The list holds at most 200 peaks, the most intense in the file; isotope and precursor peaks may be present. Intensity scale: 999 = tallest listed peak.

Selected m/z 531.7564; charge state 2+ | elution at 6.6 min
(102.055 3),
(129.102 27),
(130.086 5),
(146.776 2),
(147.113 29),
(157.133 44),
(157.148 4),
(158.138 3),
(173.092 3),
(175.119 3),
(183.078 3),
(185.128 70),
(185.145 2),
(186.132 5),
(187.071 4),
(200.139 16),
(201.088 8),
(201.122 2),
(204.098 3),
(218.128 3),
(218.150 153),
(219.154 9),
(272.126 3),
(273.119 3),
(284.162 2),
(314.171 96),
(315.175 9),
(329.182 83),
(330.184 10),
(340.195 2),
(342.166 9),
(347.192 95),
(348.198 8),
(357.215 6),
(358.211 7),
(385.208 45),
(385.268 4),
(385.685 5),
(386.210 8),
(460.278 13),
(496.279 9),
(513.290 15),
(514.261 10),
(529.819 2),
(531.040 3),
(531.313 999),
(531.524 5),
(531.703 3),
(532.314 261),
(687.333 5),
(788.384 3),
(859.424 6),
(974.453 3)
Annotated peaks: nothing assigned
Interpretation: unidentified
Observed mass: 1061.498 Da

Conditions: Organism: Akkermansia muciniphila ATCC BAA-835. The sample: strain: MucT (ATCC BAA-835); material: cells; medium: basal medium; treatment: vehicle control; time: 12 h. The proteins underwent trypsin digestion. Acquisition details: instrument Orbitrap Exploris 480, fragmentation HCD.